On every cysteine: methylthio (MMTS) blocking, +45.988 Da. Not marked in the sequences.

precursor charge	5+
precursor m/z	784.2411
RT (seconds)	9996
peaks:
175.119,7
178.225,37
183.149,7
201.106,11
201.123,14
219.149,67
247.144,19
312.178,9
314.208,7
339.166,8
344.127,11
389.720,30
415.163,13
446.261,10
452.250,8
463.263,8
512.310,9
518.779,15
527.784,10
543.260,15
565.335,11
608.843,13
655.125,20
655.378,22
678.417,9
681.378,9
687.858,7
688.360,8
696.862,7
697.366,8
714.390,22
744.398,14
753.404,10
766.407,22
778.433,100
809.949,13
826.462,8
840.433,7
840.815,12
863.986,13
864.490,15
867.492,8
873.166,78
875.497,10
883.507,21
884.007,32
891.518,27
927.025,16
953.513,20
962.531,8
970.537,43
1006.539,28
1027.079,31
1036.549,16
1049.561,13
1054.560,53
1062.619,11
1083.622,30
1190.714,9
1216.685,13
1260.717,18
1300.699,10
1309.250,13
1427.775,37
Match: VFPMDAKPSLLTPPGSILISSPIKPNPLDLPQLQHR
P(correct): 90%
Mods: none
Molecular formula: C180H294N46O49S
Monoisotopic mass: 3916.1649 Da
Error: +1.1 ppm
Share of listed intensity explained: 66%
Backbone bonds with an ion: 16 of 35
Species: Mus musculus
Peaks accounted for: y6 = 778.433, y24(3+) = 873.166, a2 = 219.149, y17(2+) = 970.537, y12 = 1427.775, y15(2+) iso1 = 884.007, y18(2+) = 1027.079, y19(2+) = 1083.622, y6(2+) = 389.720, y8 = 1006.539, y7 = 891.518, y12(2+) = 714.390, y15(2+) = 883.507, b2 = 247.144, y23(2+) = 1260.717, y16(2+) = 927.025, internal-PMDAK = 543.260, internal-SL = 201.123, y24(2+) = 1309.250, y10 = 1216.685, y10(2+) = 608.843, internal-PMDA = 415.163, y23(3+) = 840.815, internal-PMD = 344.127, internal-PPGSIL = 565.335, y7(2+) = 446.261, b12 = 1300.699, y2 = 312.178, y5 = 681.378, internal-PSLLT = 512.310, y14-17(2+) = 826.462, internal-PPGSI = 452.250, internal-PPGS = 339.166, internal-SLL = 314.208, y1 = 175.119

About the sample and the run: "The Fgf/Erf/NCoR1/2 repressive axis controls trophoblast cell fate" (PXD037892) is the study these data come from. The sample is from Mus musculus. Recorded for this sample: strain: TSGFP trophoblast stem cell line; material: trophoblast stem cells; genotype: Tbl1x-3xFlag overexpression; treatment: PD0325901; dose: 3 µM; extract: anti-FLAG co-immunoprecipitation of nuclear extract, on-bead digest; method: Orbitrap Fusion Lumos. Digestion was done with trypsin. Fragmentation by HCD.